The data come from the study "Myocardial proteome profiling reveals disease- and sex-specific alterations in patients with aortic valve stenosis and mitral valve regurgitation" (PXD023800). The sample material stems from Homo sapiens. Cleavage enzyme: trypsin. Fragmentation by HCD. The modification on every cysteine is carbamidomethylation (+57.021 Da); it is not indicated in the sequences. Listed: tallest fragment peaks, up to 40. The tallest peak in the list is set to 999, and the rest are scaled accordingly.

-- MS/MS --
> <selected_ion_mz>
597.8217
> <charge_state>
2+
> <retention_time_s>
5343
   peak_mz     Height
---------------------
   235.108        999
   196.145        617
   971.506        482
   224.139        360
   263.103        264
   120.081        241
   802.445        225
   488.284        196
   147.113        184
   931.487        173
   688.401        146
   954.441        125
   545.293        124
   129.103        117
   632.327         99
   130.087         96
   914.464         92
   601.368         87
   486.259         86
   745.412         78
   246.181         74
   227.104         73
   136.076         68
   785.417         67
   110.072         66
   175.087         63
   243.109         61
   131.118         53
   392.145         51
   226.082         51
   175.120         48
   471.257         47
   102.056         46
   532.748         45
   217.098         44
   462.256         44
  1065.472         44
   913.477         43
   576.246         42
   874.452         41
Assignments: no ion series assigned
Leading candidate: no peptide assigned